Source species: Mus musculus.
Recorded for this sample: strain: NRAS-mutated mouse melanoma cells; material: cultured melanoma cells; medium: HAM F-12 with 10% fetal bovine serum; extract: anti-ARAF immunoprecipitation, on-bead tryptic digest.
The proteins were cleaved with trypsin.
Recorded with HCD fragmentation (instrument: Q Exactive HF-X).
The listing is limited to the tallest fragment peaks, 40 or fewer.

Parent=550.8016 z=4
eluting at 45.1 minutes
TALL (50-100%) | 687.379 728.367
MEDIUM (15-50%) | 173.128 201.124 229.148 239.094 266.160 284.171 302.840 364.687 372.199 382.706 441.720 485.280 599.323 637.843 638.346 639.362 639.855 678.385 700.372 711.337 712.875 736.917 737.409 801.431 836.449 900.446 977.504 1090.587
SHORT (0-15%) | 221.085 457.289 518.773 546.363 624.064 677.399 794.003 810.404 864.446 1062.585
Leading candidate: GRSAINEVVTREYTINIHK
Reliability: strong
Mods: none
Formula: C95H158N30O30
Calculated mass: 2199.1760 Da
Precursor mass error: +0.6 ppm
From protein: Large ribosomal subunit protein eL31 (Rpl31, P62900)
Residues: 13-31
Measured neutral mass: 2199.177 Da
Ions assigned:
mz,ion
173.128,int. VT-CO
201.124,int. VT
266.160,y2-H2O
284.171,y2
364.687,b7++
372.199,b4
457.289,a5
485.280,b5
599.323,b6
637.843,y10++
638.346,y10++ isotope
687.379,y11++
700.372,a7
711.337,b7-NH3
728.367,b7
736.917,y12++
801.431,y13++
810.404,b8-NH3
836.449,b15-H2O++